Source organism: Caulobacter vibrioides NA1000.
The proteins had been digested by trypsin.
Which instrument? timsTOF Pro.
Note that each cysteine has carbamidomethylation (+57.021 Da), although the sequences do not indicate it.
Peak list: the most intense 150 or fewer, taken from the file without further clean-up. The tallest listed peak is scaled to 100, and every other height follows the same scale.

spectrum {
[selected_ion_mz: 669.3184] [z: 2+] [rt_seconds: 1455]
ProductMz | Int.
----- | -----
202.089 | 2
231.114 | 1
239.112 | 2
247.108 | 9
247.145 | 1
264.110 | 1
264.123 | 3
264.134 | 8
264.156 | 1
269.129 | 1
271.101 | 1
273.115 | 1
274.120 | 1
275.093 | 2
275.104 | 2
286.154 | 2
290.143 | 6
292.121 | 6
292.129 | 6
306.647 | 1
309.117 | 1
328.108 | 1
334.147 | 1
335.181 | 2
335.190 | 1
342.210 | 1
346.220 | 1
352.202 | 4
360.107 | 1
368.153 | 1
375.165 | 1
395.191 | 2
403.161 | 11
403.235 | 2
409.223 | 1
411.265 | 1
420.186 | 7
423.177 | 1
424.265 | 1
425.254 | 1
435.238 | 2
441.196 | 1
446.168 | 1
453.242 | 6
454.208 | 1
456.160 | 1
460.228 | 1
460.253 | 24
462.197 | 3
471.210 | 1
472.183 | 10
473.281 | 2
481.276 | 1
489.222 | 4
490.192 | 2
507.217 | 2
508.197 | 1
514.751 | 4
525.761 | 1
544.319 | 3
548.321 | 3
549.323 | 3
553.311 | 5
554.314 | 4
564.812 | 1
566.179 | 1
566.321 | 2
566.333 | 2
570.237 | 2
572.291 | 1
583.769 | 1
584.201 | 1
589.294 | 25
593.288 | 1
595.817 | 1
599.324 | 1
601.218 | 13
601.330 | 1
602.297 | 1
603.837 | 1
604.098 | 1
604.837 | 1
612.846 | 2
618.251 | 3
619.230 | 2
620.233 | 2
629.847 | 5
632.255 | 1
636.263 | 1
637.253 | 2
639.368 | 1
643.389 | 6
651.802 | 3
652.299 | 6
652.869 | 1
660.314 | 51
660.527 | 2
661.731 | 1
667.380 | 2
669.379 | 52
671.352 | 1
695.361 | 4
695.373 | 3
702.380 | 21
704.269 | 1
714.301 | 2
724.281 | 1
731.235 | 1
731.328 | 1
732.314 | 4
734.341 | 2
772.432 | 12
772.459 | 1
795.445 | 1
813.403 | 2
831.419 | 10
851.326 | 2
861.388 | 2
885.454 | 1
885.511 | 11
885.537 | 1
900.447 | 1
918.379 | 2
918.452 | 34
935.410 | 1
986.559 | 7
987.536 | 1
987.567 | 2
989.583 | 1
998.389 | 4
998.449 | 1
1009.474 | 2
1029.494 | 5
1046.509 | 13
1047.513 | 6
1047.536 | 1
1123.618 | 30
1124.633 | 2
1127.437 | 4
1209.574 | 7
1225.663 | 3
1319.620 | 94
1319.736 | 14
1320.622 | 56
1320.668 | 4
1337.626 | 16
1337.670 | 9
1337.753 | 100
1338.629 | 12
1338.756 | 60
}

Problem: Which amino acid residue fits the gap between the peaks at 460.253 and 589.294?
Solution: The distance between the peaks is 129.041, which fits the residue mass of glutamate (E), 129.043.

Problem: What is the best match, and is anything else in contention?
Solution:
- QYQSEIEGIDR (prob. 0.99)

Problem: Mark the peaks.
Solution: a2 at 264.134; b2-H2O at 274.120; b2-NH3 at 275.104; y2 at 290.143; b2 at 292.129; b3-NH3 at 403.161; y3 at 403.235; b3 at 420.186; y4 at 460.253; b4-NH3 at 490.192; b4 at 507.217; y9-H2O 2+ at 514.751; y5 at 589.294; b5-H2O at 618.251; b5-NH3 at 619.230; b5 at 636.263; prec-H2O 2+ at 660.314; y6 at 702.380; b6-H2O at 731.328; b6-NH3 at 732.314; y7-H2O at 813.403; y7 at 831.419; y8-H2O at 900.447; b8-NH3 at 918.379; y8 at 918.452; b8 at 935.410; y9-NH3 at 1029.494; y9 at 1046.509; y9 iso1 at 1047.513; y10 at 1209.574; prec at 1337.626; prec iso1 at 1338.629

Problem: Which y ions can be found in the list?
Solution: y2, y3, y4, y5, y6, y7, y8, y9 and y10.

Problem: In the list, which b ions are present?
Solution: b2, b3, b4, b5 and b8.

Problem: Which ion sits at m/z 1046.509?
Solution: Assignment for m/z 1046.509: y9, i.e. the last 9 residues (QSEIEGIDR), charge 1+.